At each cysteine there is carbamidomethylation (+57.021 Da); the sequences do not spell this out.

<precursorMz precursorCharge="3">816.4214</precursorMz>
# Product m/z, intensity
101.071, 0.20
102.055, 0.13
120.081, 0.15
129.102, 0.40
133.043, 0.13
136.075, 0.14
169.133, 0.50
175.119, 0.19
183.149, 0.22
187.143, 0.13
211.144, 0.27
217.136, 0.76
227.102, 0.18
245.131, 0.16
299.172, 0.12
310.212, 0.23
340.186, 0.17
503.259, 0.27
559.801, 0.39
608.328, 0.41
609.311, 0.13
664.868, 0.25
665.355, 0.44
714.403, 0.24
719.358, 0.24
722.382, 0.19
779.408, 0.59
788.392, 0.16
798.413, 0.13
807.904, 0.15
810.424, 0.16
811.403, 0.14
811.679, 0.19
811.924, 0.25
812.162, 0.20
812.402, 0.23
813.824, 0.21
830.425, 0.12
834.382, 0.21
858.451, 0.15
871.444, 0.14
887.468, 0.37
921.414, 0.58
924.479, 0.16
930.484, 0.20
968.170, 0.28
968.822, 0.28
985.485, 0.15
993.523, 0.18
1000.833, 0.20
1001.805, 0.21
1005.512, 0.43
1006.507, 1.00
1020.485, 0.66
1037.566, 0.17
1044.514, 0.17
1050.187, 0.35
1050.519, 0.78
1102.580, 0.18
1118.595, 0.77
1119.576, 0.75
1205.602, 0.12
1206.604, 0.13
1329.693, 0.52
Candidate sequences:
1) GHRIESVPELPLVVSDSAEGVEK: 90%
PTMs: none
Chemical formula: C106H175N29O37
Calculated monoisotopic mass: 2446.2704 Da
Explained intensity: 36%
Order not fixed by the main ion series: G1-E9, S17-K23
Ions assigned: 1118.595 (b10+), 1020.485 (y10+), 921.414 (y9+), 1329.693 (y13+), 665.355 (y13++), 1005.512 (b9+), 608.328 (b11++), 129.102 (y1-H2O+), 559.801 (b10++), 503.259 (b9++), 664.868 (b12++), 714.403 (b13++), 719.358 (y7+), 310.212 (internal PLV), 834.382 (y8+), 340.186 (internal PEL), 810.424 (prec-H2O+++), 858.451 (b8-H2O+), 102.055 (immonium E)

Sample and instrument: Bead-beating lysis in 5% SDS, S-Trap digestion with trypsin, 1 µg peptides on 75 cm PepMap C18 nanoLC, 140 min gradient, Orbitrap Exploris 480 DDA top-15. Recorded for this sample: material: tempeh; extract: SDS lysate, S-Trap tryptic peptides. The protein sample was treated with trypsin for digestion. The spectra come from Orbitrap Exploris 480, and fragmentation was by HCD.